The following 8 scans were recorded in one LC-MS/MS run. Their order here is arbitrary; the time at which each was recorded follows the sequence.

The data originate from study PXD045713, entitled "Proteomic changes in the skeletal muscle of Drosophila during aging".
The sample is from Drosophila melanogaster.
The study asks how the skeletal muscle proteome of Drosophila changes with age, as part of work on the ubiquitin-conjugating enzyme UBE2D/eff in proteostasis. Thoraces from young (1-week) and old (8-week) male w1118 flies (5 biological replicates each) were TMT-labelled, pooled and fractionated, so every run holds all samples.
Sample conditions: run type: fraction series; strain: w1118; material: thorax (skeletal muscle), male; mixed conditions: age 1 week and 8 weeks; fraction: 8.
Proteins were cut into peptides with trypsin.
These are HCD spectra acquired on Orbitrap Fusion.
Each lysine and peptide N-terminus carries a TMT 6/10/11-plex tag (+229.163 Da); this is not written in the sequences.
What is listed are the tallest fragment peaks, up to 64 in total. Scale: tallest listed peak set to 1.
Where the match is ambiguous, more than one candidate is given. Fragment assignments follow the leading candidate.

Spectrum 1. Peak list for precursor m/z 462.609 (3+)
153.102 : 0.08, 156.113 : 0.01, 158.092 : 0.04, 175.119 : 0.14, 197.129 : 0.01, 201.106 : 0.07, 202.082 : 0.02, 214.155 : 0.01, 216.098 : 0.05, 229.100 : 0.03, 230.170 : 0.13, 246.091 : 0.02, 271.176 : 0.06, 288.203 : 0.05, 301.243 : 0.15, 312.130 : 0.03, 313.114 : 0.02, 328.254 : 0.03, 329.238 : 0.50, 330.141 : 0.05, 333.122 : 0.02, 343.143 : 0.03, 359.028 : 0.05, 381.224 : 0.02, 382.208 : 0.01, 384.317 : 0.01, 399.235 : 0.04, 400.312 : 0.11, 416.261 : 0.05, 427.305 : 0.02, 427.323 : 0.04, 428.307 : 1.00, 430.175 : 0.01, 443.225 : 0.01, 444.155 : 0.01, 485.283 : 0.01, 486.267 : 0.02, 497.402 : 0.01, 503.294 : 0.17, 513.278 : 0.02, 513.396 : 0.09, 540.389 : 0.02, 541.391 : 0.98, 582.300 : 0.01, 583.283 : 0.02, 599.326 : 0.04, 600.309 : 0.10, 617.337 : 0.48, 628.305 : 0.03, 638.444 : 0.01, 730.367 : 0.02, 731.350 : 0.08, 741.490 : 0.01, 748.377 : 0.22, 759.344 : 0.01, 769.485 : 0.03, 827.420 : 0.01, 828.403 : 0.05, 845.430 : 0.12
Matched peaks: 428.307 b2, 541.391 b3, 329.238 b1, 617.337 y5, 748.377 y6, 503.294 y4, 301.243 a1, 175.119 y1, 230.170 intact tag, 845.430 y7, 400.312 a2, 600.309 y5-NH3, 513.396 a3, 731.350 y6-NH3, 201.106 int PM-CO, 271.176 y2-NH3, 828.403 y7-NH3, 330.141 int NSQ, 216.098 int SQ, 416.261 y3, 288.203 y2, 599.326 y5-H2O, 158.092 y1-NH3, 399.235 y3-NH3, 343.143 int PMN, 769.485 b5, 229.100 int PM, 312.130 int NSQ-H2O, 202.082 int NS, 730.367 y6-H2O, 246.091 int MN, 333.122 int MNS, 486.267 y4-NH3, 430.175 int PMNS, 638.444 b4, 485.283 y4-H2O, 741.490 a5, 827.420 y7-H2O, 443.225 int NSQI
Proposed peptides:
1. VVLPMNSQIR, very high
RT: 71.9 min

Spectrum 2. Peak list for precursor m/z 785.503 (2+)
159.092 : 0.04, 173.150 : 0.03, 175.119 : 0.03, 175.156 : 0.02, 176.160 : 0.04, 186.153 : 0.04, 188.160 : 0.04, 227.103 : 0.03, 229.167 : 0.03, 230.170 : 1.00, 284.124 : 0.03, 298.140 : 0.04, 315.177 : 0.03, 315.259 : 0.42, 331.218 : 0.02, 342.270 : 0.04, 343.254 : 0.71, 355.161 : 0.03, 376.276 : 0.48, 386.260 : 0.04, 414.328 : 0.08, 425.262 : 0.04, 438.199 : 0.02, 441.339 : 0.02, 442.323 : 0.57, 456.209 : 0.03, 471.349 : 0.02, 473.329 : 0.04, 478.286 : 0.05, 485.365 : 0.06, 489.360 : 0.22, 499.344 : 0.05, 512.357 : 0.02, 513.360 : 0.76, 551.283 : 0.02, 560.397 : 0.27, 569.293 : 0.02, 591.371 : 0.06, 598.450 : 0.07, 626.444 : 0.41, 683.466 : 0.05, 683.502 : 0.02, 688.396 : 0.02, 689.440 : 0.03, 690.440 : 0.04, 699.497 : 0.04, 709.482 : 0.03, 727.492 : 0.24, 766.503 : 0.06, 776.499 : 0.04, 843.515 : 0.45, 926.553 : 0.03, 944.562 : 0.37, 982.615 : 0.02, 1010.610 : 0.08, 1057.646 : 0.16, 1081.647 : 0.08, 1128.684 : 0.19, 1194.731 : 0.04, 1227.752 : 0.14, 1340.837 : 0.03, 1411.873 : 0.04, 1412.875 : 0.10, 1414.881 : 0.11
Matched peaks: 230.170 intact tag, 513.360 b3, 343.254 b1, 442.323 b2, 376.276 y1, 843.515 y6, 315.259 a1, 626.444 b4, 944.562 y7, 560.397 y3, 727.492 b5, 489.360 y2, 1128.684 y9, 1057.646 y8, 1227.752 y10, 1010.610 b8, 414.328 a2, 1081.647 b9, 598.450 a4, 485.365 a3, 766.503 b6-H2O, 298.140 int PEA, 1194.731 b10, 776.499 p-H2O++, 699.497 a5, 709.482 b5-H2O, 227.103 int PE, 689.440 y4, 926.553 y7-H2O, 284.124 int GPE, 355.161 int GPEA, 471.349 y2-H2O, 982.615 a8
Proposed peptides:
1. IVALTGPEALK, very high
RT: 94.4 min

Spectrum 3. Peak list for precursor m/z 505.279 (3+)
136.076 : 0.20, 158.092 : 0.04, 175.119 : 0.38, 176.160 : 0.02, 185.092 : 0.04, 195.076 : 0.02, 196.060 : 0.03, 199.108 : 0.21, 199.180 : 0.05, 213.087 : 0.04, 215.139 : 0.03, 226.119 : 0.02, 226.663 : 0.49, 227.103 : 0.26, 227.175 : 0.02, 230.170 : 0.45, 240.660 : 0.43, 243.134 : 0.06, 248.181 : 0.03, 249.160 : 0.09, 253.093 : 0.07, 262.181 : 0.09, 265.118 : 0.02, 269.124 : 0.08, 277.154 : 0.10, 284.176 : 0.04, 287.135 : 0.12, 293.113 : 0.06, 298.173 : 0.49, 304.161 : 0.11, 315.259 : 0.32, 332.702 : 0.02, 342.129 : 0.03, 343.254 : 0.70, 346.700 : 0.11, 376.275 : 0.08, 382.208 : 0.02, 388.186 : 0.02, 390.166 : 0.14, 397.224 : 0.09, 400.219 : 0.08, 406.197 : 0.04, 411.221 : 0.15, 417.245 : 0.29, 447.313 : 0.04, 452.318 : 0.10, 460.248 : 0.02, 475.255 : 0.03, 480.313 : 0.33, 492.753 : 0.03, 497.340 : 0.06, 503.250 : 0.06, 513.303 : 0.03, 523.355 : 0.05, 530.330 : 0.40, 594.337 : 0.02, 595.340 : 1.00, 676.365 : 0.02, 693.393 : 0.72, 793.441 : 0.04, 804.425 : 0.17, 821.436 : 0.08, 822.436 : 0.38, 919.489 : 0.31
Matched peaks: 595.340 b3, 693.393 y5, 343.254 b1, 298.173 b3++, 230.170 intact tag, 240.660 b2++, 530.330 y4, 175.119 y1, 822.436 y6, 480.313 b2, 315.259 a1, 919.489 y7, 417.245 y3, 227.103 int PE, 199.108 int PE-CO, 136.076 imm. Y, 804.425 y6-H2O, 411.221 b5++, 390.166 int PEY, 287.135 y2-NH3, 304.161 y2, 346.700 b4++, 277.154 int YL, 452.318 a2, 249.160 int YL-CO, 821.436 b5, 400.219 y3-NH3, 253.093 int HD, 293.113 int EY, 503.250 int PEYL, 243.134 int IE, 199.180 int LI-CO, 185.092 int DP-CO, 158.092 y1-NH3, 406.197 int EYL, 793.441 a5, 213.087 int DP, 342.129 int DPE, 215.139 int IE-CO, 513.303 y4-NH3, 492.753 b6++, 265.118 int EY-CO, 676.365 y5-NH3, 460.248 y7++, 388.186 int EYL-H2O, 227.175 int LI
Proposed peptides:
1. IHDPEYLIER, very high
RT: 52.0 min

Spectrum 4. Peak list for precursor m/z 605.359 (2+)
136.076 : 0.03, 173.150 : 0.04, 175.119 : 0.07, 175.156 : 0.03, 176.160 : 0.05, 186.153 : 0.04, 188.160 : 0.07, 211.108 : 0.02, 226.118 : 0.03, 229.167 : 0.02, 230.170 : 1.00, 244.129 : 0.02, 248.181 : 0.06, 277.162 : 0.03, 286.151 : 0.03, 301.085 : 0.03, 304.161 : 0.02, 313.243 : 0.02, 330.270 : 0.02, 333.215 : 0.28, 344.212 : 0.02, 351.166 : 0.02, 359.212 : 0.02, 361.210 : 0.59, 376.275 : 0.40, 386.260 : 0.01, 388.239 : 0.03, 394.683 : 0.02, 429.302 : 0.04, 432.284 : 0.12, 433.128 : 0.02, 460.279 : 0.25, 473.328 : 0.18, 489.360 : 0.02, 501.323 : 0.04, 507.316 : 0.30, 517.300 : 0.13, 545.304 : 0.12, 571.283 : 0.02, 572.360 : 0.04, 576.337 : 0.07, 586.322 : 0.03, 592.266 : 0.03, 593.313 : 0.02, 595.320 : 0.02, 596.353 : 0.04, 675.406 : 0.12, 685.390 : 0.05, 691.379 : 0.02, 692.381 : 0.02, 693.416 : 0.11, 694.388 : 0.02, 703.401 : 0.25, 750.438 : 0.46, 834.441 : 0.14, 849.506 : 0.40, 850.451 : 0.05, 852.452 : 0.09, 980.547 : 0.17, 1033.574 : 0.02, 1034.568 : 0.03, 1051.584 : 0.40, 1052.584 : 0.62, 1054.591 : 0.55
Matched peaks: 230.170 intact tag, 361.210 b1, 750.438 y5, 376.275 y1, 849.506 y6, 507.316 y2, 333.215 a1, 460.279 b2, 703.401 b5, 834.441 b6, 517.300 b3, 675.406 y4-H2O, 432.284 a2, 693.416 y4, 685.390 b5-H2O, 596.353 p-H2O++, 586.322 b4-H2O, 226.118 int VGS-H2O, 244.129 int VGS
Proposed peptides:
1. MVGSVMK, high
RT: 54.6 min

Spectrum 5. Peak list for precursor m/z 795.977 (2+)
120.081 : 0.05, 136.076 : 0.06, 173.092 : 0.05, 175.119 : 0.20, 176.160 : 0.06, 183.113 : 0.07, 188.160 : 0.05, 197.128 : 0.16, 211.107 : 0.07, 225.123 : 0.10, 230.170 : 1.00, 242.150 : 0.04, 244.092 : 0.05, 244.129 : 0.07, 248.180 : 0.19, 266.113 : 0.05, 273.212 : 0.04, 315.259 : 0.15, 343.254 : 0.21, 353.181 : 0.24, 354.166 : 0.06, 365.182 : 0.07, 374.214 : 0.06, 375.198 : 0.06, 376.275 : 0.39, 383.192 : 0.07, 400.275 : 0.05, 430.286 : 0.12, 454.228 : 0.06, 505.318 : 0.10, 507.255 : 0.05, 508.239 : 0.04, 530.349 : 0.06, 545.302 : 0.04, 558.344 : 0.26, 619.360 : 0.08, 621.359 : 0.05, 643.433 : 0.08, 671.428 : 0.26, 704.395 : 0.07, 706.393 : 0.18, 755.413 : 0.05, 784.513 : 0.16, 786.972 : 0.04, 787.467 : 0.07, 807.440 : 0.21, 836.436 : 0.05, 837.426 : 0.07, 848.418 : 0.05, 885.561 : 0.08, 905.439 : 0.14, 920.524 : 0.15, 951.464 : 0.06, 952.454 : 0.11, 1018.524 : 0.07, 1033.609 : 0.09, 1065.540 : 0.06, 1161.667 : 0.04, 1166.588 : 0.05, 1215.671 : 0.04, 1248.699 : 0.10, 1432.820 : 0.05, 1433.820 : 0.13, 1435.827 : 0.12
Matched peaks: 230.170 intact tag, 376.275 y1, 558.344 b3, 671.428 b4, 807.440 y5, 343.254 b1, 706.393 y4, 784.513 b5, 315.259 a1, 920.524 y6, 430.286 b2, 1248.699 y9, 505.318 y2, 1033.609 y7, 643.433 a4, 619.360 y3, 885.561 b6, 787.467 p-NH3++, 530.349 a3, 786.972 p-H2O++, 1215.671 b9, 1161.667 y8
Proposed peptides:
1. LSQLLTSNEK, very high
RT: 79.3 min

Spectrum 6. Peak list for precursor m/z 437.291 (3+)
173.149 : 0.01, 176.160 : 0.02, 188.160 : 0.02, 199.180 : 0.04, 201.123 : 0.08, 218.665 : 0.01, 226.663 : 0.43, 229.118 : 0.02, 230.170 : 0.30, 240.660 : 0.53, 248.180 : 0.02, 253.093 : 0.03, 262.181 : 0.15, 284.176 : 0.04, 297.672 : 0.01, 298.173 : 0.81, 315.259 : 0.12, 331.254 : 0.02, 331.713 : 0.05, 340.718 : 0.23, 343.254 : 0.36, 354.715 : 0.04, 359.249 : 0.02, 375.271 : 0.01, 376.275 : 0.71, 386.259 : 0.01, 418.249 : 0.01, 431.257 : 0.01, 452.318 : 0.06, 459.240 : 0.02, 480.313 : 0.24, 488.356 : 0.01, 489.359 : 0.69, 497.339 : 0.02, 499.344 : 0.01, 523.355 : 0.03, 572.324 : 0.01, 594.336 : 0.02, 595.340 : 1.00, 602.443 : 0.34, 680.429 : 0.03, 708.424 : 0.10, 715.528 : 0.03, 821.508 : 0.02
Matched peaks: 595.340 b3, 298.173 b3++, 376.275 y1, 489.359 y2, 240.660 b2++, 343.254 b1, 602.443 y3, 230.170 intact tag, 480.313 b2, 315.259 a1, 708.424 b4, 201.123 int DI-CO, 452.318 a2, 354.715 b4++, 253.093 int HD, 715.528 y4, 680.429 a4, 359.249 y1-NH3, 821.508 b5, 229.118 int DI
Proposed peptides:
1. LHDILIK, very high
RT: 69.0 min

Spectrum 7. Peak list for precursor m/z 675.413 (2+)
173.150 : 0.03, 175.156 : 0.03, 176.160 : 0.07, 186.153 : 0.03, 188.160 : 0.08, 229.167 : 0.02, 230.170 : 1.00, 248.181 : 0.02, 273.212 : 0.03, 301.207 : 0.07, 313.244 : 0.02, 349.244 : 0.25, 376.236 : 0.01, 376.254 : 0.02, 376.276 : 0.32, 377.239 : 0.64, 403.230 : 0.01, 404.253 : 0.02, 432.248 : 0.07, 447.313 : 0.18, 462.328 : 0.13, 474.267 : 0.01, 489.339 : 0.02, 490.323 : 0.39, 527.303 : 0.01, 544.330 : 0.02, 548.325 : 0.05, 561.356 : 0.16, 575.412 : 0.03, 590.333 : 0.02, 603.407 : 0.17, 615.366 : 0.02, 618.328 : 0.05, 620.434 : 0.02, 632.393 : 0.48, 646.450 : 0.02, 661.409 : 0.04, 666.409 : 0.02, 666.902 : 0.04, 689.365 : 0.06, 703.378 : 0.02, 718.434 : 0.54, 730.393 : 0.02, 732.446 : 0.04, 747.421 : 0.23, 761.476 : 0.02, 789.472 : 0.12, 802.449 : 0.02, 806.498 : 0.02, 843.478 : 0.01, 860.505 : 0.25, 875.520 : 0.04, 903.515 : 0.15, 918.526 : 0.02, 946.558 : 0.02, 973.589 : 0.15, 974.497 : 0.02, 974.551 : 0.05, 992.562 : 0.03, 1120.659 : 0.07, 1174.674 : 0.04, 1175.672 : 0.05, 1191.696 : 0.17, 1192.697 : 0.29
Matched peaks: 230.170 intact tag, 377.239 b1, 718.434 b4, 632.393 y4, 490.323 b2, 376.276 y1, 349.244 a1, 860.505 y6, 747.421 y5, 447.313 y2, 603.407 b3, 561.356 y3, 973.589 y7, 903.515 b6, 462.328 a2, 789.472 b5, 974.551 b7, 666.902 p-NH3++, 875.520 a6, 575.412 a3, 544.330 y3-NH3, 730.393 y5-NH3, 666.409 p-H2O++, 615.366 y4-NH3, 946.558 a7, 761.476 a5, 843.478 y6-NH3
Proposed peptides:
1. FILDANAK, very high
Likely interfering peptide: AMWALGDK/2 at m/z 675.39, with 432.248 b2, 548.325 y3, 618.328 b3, 661.409 y4, 689.365 b4, 732.446 y5, 802.449 b5, 918.526 y6, 974.497 b7
RT: 78.0 min

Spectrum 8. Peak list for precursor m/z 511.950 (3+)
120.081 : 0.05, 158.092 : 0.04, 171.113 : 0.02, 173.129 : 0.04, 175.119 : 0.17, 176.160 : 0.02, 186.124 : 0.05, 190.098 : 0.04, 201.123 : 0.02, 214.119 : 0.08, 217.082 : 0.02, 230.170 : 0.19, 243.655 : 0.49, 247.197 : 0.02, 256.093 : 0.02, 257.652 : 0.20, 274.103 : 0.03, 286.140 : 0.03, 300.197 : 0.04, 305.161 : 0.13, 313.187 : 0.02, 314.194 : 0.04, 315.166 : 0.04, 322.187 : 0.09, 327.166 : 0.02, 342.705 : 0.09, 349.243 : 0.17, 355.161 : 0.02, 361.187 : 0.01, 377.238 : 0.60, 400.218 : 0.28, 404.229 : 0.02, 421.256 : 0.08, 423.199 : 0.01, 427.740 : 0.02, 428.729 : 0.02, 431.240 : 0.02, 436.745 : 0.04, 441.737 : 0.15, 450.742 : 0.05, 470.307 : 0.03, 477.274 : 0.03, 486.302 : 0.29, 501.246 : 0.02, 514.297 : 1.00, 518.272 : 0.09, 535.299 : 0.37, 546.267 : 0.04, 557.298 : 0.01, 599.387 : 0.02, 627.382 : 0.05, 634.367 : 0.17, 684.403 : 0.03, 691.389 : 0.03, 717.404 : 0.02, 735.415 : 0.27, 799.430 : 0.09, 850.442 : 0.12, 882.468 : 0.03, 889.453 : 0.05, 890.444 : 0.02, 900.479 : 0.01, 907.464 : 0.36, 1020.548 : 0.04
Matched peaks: 514.297 b2, 377.238 b1, 535.299 y4, 907.464 y8, 486.302 a2, 400.218 b5++, 735.415 y6, 257.652 b2++, 230.170 intact tag, 634.367 y5, 175.119 y1, 349.243 a1, 441.737 b6-H2O++, 305.161 y2-NH3, 850.442 y7, 518.272 y4-NH3, 799.430 b5, 342.705 b4++, 322.187 y2, 214.119 int VN, 421.256 y3, 120.081 imm. F, 186.124 int VN-CO, 627.382 b3, 450.742 b6++, 889.453 y8-H2O, 314.194 b3++, 1020.548 y9, 173.129 int TV-CO, 158.092 y1-NH3, 315.166 int TVN, 286.140 int LGD, 274.103 int GDT, 684.403 b4, 882.468 b6-H2O, 890.444 y8-NH3, 404.229 y3-NH3, 256.093 int GDT-H2O, 171.113 int LG, 217.082 int DT, 201.123 int TV, 313.187 int VNV, 599.387 a3, 717.404 y6-H2O, 557.298 b8++, 900.479 b6, 361.187 int NVF, 423.199 int HLGD
Proposed peptides:
1. FHLGDTVNVFR, very high
RT: 78.4 min